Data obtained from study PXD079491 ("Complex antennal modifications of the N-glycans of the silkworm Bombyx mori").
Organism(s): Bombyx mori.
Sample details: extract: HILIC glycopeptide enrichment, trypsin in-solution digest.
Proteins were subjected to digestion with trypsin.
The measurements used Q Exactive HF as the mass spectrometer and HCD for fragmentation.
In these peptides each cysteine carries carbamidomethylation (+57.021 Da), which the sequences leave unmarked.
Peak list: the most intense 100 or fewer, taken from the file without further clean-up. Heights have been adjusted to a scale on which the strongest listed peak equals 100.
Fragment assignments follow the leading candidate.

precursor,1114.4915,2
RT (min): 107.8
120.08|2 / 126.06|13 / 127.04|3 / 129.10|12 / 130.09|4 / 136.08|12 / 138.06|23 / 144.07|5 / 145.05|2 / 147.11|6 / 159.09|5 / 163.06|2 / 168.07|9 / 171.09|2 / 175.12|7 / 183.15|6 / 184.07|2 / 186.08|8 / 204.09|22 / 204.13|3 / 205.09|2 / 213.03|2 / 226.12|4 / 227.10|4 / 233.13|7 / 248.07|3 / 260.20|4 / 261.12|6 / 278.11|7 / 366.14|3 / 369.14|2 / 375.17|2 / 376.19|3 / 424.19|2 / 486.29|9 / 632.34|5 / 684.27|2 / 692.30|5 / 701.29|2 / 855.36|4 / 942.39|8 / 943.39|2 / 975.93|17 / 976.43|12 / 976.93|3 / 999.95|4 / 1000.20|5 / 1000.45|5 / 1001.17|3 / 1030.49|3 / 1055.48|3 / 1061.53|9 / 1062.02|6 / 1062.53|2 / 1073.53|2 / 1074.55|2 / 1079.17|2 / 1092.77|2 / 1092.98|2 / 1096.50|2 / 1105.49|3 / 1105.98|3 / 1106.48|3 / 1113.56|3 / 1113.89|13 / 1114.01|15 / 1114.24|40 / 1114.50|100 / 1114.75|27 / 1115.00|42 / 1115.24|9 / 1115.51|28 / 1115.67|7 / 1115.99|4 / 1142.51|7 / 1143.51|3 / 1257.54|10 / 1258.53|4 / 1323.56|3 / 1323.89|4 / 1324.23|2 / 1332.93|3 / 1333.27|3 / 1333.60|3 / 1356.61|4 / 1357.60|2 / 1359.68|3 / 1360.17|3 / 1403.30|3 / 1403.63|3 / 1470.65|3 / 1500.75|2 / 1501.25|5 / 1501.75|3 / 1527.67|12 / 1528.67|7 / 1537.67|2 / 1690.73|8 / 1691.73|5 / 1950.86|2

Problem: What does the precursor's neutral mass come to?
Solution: 2226.968 Da, found by subtracting 1.00728 from the m/z and multiplying the difference by 2.

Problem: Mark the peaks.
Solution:
175.12 → y_1 +R
376.19 → y_3 +SN
692.30 → y_7
855.36 → y_8 +Y
942.39 → y_9 +S
1055.48 → y_10 +L
1142.51 → y_11 +S
1257.54 → y_12 +D
1356.61 → y_13 +V
1470.65 → y_14 +N
1527.67 → y_15 +G
1690.73 → y_16 +Y
1950.86 → y_18 +PY
975.93 → y_18++
278.11 → b_2 +YN
375.17 → b_3 +P
701.29 → b_5 +YY
684.27 → b_5-NH3
1105.98 → precursor-NH3++
424.19 → int PYY
136.08 → Y immonium
943.39 → y_9 13C
976.43 → y_18++ 13C
976.93 → y_18++ 13C2
1106.48 → precursor-NH3++ 13C
1143.51 → y_11 13C
1258.53 → y_12 13C
1357.60 → y_13 13C
1528.67 → y_15 13C
1691.73 → y_16 13C

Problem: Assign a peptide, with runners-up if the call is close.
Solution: YNPYYGNVDSLSYGSGDSNR
Probability: 0.99
Close rivals: none in contention

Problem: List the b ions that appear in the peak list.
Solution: b2, b3 and b5.

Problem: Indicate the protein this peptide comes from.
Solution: Cuticle protein (101746215, A0A8R1WLL5), residues 21 to 40.